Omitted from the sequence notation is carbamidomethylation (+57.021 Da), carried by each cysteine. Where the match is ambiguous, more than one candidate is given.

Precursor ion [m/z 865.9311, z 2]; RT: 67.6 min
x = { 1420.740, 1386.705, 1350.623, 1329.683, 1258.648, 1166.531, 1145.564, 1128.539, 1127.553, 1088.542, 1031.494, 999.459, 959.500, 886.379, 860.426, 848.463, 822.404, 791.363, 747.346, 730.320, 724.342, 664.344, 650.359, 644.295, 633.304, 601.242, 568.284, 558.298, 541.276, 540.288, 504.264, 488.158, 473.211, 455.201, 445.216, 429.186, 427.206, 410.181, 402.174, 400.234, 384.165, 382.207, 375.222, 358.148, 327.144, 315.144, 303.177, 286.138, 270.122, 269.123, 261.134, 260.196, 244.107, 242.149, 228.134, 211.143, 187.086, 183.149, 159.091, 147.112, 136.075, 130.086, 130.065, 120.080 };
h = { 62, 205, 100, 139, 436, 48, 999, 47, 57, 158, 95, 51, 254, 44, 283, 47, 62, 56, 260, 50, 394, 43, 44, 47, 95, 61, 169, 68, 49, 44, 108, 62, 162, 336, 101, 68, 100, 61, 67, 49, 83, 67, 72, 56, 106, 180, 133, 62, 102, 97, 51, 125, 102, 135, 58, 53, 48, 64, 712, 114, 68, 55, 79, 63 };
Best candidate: GTWGAIGEVLNEEDLK
Match confidence: 0.99
Other candidates: none found
Modifications: none
Theoretical neutral mass: 1729.8523 Da
Mass error: -2.7 ppm
Share of listed intensity explained: 70%
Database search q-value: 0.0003
Stretches of unproven order: G1-W3
Annotation:
- 1145.564: y10
- 159.091: immonium W
- 1258.648: y11
- 455.201: b5-18
- 860.426: y7
- 747.346: y6
- 959.500: y8
- 1386.705: y13
- 315.144: internal-WGA
- 568.284: b6-18
- 473.211: b5
- 1088.542: y9
- 1329.683: y12
- 242.149: internal-GAI
- 260.196: y2
- 147.112: y1
- 504.264: y4
- 327.144: b3-18
- 244.107: internal-WG
- 445.216: a5
- 633.304: y5
- 384.165: b4-18
- 375.222: y3
- 402.174: b4
- 286.138: internal-GEV
- 488.158: internal-NEED
- 228.134: internal-LN
- 1127.553: y10-18
- 130.086: y1-17
- 730.320: y6-17
- 1128.539: y10-17

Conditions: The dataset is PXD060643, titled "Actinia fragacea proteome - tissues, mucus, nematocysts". The material is from Actinia fragacea. Sample details: extract: SDT buffer protein extract, trypsin digest. Enzymatic digestion was performed using trypsin. Data were collected on Q Exactive HF.